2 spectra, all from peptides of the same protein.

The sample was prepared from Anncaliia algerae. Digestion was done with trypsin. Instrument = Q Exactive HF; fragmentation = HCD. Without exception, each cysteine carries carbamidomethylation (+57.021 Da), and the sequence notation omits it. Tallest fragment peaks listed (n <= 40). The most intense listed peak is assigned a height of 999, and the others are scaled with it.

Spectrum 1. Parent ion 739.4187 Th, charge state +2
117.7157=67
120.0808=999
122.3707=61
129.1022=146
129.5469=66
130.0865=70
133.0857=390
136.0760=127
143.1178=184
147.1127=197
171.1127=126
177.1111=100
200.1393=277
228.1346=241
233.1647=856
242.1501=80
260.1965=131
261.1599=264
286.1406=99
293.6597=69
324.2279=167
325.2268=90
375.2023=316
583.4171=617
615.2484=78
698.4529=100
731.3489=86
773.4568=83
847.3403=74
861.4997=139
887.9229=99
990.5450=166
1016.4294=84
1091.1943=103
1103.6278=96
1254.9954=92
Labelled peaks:
120.0808 Imm-F
129.1022 y(1)-H2O
130.0865 y(1)-NH3
136.0760 Imm-Y
147.1127 y(1)
200.1393 internal-IN-CO
228.1346 internal-IN
233.1647 a(2)
260.1965 y(2)
261.1599 b(2)
324.2279 internal-PLL
375.2023 b(3)
583.4171 y(5)
861.4997 y(7)
990.5450 y(8)
1103.6278 y(9)
Plausible peptides:
1) FINLEYDPLLIK 99%

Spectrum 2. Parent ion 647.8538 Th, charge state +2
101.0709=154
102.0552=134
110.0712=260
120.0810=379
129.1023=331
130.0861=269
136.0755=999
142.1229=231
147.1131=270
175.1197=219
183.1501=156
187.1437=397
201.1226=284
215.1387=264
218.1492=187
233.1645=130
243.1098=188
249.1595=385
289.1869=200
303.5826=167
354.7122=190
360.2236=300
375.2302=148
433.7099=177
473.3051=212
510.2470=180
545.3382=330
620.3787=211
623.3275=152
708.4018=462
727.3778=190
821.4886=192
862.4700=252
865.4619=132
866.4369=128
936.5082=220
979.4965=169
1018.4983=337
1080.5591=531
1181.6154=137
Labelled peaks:
136.0755 Imm-Y
175.1197 y(1)
187.1437 a(2)
215.1387 b(2)
354.7122 y(6)(2+)
375.2302 y(3)
545.3382 y(5)
708.4018 y(6)
821.4886 y(7)
936.5082 y(8)
1080.5591 y(10)
1181.6154 y(11)
Plausible peptides:
1) LTGSDLYAVISR 99%

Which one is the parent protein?
Histone deacetylase interacting domain-containing protein (H312_01200, A0A059F2W9).

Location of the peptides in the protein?
LTGSDLYAVISR (66-77), FINLEYDPLLIK (712-723).

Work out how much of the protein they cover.
Sequence coverage: 24/775 residues, 3%.